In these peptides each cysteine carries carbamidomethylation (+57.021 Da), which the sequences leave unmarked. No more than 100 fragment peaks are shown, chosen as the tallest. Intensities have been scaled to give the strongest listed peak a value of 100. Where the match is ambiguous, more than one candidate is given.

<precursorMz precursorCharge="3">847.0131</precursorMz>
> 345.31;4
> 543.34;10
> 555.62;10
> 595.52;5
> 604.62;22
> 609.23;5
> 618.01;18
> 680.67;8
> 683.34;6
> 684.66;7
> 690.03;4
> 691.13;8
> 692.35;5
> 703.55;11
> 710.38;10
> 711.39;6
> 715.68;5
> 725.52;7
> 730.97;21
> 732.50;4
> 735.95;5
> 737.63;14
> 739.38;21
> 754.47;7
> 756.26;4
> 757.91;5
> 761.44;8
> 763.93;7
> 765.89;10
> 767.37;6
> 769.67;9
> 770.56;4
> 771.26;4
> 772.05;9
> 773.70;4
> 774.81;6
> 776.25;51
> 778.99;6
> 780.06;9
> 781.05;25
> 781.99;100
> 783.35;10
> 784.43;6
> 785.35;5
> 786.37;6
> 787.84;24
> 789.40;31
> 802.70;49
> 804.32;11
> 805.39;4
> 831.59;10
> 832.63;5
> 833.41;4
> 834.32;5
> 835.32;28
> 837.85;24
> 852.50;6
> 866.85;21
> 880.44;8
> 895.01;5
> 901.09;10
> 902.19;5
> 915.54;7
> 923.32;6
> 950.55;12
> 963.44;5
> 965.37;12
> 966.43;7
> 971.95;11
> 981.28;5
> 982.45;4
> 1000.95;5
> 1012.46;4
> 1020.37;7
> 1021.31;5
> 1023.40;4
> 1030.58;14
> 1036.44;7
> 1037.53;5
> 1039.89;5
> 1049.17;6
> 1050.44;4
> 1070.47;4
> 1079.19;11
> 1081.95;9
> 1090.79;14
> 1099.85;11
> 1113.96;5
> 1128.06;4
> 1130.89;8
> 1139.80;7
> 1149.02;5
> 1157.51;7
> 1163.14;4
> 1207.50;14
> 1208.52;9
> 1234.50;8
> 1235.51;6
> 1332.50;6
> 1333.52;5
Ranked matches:
1) KSS[+79.9663]PKEEVAS[+79.9663]EPEEAAS[+79.9663]PTTPK: 70%
2) KS[+79.9663]SPKEEVAS[+79.9663]EPEEAAS[+79.9663]PTTPK: 20%
Positional isomers that this scan does not fully resolve.
Organism: Mus musculus
Interpreted peaks for the leading candidate:
  345.31 y3
  543.34 y5
  618.01 b11-H3PO4^2
  683.34 y7-H3PO4
  703.55 y13-H3PO4^2
  710.38 y6
  711.39 y6 iso1
  730.97 b13-H3PO4^2
  754.47 y8-H3PO4
  780.06 b13^2
  787.84 y14^2
  834.32 y8-H2O
  835.32 y8-NH3 or b14-H2O^2
  852.50 y8
  915.54 b16^2
  963.44 y9-H2O
  965.37 b8
  1012.46 y10-H3PO4
  1030.58 y18^2
  1036.44 b9
  1037.53 b9 iso1
  1049.17 b19-H3PO4^2
  1079.19 y19^2
  1207.50 y11
  1208.52 y11 iso1
  1234.50 b11-H3PO4
  1235.51 b11-H3PO4 iso1
  1332.50 b11
  1333.52 b11 iso1

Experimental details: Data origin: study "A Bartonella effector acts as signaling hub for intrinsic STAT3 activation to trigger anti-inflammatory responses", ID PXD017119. Sample origin: Mus musculus. Mouse dendritic-like JAWS II cells were induced to express GFP-fused Bartonella henselae effector BepD constructs. Phosphoproteomics was used to identify signaling changes, including STAT3 stimulation. Experimental condition: strain: JAWS II; extract: TiO2 phosphopeptide enrichment. For these measurements the instrument was LTQ Orbitrap Elite. Low-resolution MS/MS; allow 0.5 m/z on fragment masses.